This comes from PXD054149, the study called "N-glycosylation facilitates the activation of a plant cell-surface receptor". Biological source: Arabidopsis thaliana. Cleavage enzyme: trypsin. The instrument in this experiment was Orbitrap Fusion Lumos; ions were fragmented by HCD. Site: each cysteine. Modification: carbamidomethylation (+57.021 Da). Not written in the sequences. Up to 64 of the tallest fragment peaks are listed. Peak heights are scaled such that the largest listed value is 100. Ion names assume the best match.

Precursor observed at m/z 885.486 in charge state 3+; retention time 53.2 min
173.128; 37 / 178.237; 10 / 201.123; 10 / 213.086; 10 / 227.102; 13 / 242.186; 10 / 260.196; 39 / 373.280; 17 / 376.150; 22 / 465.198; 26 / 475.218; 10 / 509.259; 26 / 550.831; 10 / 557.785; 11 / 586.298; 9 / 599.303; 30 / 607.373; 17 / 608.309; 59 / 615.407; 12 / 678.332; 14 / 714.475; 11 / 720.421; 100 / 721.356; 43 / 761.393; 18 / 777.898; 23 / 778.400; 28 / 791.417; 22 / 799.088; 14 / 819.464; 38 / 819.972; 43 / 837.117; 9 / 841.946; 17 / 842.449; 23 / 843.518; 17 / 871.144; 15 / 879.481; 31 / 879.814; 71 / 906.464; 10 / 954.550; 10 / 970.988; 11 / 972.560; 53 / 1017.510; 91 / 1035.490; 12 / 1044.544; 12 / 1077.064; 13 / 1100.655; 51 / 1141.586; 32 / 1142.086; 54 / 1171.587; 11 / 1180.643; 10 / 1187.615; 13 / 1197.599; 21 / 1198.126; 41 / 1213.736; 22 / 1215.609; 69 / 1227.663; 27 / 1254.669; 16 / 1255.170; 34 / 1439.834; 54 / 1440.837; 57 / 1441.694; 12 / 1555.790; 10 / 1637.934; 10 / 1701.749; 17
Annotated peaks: 173.128 (a2), 201.123 (b2), 227.102 (int(PE)), 242.186 (y2-H2O), 260.196 (y2), 373.280 (y3), 509.259 (b9 2+), 550.831 (y9 2+), 557.785 (b10 2+), 599.303 (b11-H2O 2+), 607.373 (y10 2+), 608.309 (b11 2+), 615.407 (y5), 678.332 (b6), 714.475 (y6), 720.421 (y12 2+), 721.356 (b13 2+), 777.898 (b14 2+), 778.400 (b14 2+ M+1), 791.417 (b7), 819.464 (y14 2+), 819.972 (y14 2+ M+1), 841.946 (b15 2+), 842.449 (b15 2+ M+1), 843.518 (y7), 879.481 (p-H2O 3+), 879.814 (p-NH3 3+), 906.464 (b16 2+), 954.550 (y8-H2O), 970.988 (b17 2+), 972.560 (y8), 1017.510 (b9), 1077.064 (b19 2+), 1100.655 (y9), 1141.586 (b20 2+), 1142.086 (b20 2+ M+1), 1187.615 (a11), 1197.599 (b11-H2O), 1198.126 (b21 2+), 1213.736 (y10), 1215.609 (b11), 1227.663 (y21 2+), 1254.669 (b22 2+), 1255.170 (b22 2+ M+1), 1439.834 (y12), 1440.837 (y12 M+1), 1441.694 (b13), 1637.934 (y14)
Assignment: SISD[Dehydrated]HRLPEPTPEIKEEVLEILK (70%) / SIS[Dehydrated]DHRLPEPTPEIKEEVLEILK (15%)